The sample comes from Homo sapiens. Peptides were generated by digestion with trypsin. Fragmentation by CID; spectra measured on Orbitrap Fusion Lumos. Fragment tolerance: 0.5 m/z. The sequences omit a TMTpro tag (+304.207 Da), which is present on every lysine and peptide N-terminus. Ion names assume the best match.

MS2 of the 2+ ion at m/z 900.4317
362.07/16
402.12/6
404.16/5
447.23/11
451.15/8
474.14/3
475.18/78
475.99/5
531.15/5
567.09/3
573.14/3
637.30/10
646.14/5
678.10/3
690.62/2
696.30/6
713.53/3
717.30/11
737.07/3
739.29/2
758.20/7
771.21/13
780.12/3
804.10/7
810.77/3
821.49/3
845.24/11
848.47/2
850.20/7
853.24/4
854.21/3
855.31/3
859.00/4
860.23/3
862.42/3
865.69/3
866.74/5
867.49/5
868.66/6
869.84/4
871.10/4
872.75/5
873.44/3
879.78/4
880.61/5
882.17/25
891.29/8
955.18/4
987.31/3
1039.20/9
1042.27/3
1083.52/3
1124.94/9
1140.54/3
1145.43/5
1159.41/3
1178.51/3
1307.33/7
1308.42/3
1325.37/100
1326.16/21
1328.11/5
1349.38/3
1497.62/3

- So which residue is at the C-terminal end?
  Arginine, R.

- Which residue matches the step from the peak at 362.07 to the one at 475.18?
  The two peaks differ by 113.11; this matches leucine or isoleucine (L/I), residue mass 113.08.

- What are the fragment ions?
  362.07 = b1, 402.12 = y3, 447.23 = a2, 475.18 = b2, 475.99 = b2 isotope, 531.15 = y4, 646.14 = y5, 717.30 = y6, 758.20 = b4, 845.24 = b5, 891.29 = precursor-H2O++, 955.18 = y8, 1042.27 = y9, 1307.33 = y11-H2O, 1325.37 = y11, 1497.62 = b11

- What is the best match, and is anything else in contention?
  GLPWSC(triox)SADEVQR
Est. probability: 90%

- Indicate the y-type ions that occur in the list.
  y3, y4, y5, y6, y8, y9 and y11.

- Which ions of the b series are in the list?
  b1, b2, b4, b5 and b11.

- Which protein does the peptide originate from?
  Heterogeneous nuclear ribonucleoprotein H (HNRNPH1, P31943), residues 17 to 29.